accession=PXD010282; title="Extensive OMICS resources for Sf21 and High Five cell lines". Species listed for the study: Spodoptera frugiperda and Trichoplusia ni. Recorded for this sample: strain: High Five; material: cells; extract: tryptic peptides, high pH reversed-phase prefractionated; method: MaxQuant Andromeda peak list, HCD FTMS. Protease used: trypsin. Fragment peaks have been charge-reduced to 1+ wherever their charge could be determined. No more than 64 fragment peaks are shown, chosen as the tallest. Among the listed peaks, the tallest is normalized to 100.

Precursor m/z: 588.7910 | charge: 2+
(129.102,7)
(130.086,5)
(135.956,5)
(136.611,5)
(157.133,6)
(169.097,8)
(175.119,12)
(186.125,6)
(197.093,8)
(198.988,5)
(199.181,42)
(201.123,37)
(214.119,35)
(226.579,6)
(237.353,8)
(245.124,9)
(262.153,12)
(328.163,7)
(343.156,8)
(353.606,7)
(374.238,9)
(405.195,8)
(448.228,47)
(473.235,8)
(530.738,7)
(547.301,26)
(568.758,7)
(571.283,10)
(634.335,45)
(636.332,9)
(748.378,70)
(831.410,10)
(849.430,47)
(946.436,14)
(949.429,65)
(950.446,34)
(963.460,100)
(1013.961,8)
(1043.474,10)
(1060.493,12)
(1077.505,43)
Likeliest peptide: VNNTNSVWSR
Assignment confidence: 99%
PTMs: none | Elemental formula: C49H77N17O17 | Error: -0.8 ppm | Share of listed intensity explained: 63% | Bonds covered: 9 of 9 | Protein match: Nuclear cap-binding protein subunit 3 (LOC113506120, A0A7E5WVB3) | Residues: 403-412 | Organism: Trichoplusia ni | Residues whose order the peaks leave open: none
Peak identities: 963.460 [y8], 748.378 [y6], 448.228 [y3], 849.430 [y7], 634.335 [y5], 1077.505 [y9], 214.119 [b2], 547.301 [y4], 946.436 [y8-NH3], 175.119 [y1], 1060.493 [y9-NH3], 262.153 [y2], 831.410 [y7-H2O], 245.124 [y2-NH3], 473.235 [y8-H2O++], 197.093 [b2-NH3], 530.738 [y9-NH3++], 328.163 [b3], 186.125 [a2]